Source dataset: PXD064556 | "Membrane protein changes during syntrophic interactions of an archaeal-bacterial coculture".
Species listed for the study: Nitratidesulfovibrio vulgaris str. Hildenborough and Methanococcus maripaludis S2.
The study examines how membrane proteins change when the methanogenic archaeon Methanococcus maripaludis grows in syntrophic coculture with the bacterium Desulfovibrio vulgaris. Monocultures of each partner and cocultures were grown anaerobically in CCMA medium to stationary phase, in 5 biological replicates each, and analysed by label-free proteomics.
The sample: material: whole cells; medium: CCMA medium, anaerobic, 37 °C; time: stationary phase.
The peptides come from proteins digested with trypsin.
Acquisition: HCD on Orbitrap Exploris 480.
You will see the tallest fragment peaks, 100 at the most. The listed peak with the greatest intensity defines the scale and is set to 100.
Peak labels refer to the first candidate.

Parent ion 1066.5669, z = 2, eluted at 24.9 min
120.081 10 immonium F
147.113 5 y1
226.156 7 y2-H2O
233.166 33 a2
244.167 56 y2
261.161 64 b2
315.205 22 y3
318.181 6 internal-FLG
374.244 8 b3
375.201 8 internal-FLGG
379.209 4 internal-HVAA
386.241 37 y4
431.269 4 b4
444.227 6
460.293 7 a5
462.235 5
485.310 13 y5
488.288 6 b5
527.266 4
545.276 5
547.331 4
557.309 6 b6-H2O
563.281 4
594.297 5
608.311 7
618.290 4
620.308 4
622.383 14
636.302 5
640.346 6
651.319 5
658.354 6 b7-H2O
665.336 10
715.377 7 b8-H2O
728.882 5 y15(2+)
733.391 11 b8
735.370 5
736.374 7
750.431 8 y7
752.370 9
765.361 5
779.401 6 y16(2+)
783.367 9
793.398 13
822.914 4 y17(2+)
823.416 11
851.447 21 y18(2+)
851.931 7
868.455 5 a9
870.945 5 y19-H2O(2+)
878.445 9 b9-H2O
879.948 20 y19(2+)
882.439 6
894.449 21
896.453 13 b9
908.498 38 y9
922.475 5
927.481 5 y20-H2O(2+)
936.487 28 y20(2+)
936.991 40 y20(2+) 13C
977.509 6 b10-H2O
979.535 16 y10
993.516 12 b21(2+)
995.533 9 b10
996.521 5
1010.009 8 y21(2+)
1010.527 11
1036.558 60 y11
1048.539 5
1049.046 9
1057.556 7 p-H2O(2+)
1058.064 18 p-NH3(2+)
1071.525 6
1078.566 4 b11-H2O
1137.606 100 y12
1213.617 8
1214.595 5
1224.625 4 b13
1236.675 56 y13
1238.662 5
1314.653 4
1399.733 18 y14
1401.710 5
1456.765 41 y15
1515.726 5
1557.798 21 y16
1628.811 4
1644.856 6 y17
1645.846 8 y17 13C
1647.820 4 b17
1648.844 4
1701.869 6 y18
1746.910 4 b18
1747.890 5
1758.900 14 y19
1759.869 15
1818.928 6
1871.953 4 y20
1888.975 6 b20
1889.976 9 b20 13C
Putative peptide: IFLGGSTGYVTGAGTQHVAAPK
Confidence: near certain, 99%
Not ruled out: none
Mods: none
Precursor error: +6.1 ppm
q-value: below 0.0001
Species: Nitratidesulfovibrio vulgaris
Observed mass: 2131.119 Da